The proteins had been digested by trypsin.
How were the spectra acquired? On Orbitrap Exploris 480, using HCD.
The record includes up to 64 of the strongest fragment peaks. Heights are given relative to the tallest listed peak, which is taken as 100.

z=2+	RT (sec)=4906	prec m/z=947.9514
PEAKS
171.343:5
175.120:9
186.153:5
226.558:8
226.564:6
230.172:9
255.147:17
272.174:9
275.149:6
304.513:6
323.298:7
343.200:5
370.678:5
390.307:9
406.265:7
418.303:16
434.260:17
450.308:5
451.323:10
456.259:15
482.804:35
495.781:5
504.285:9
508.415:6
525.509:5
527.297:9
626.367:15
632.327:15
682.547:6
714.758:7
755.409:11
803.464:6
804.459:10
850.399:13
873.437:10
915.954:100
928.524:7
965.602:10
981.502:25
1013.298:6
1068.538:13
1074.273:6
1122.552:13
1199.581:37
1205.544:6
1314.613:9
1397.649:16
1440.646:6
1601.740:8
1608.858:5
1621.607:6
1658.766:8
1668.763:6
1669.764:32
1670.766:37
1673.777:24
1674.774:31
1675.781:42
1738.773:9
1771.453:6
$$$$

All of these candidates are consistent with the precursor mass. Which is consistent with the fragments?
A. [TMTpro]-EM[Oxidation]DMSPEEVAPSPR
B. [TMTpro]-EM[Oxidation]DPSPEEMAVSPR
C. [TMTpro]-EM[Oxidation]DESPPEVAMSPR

A, i.e. [TMTpro]-EM[Oxidation]DMSPEEVAPSPR. Ion types: b and y; matched: 11 for A, 5 for B and 5 for C.

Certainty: 99%
Peak labels: 175.120: y1+, 255.147: y2-NH3+, 272.174: y2+, 406.265: a1+, 434.260: b1+, 456.259: y4+, 527.297: y5+, 626.367: y6+, 632.327: b3-CH4SO+, 755.409: y7+, 850.399: b5-CH4SO+, 915.954: p-CH4SO++, 981.502: y9+, 1068.538: y10+, 1199.581: y11+, 1205.544: b8-CH4SO+, 1314.613: y12+, 1397.649: y13-CH4SO+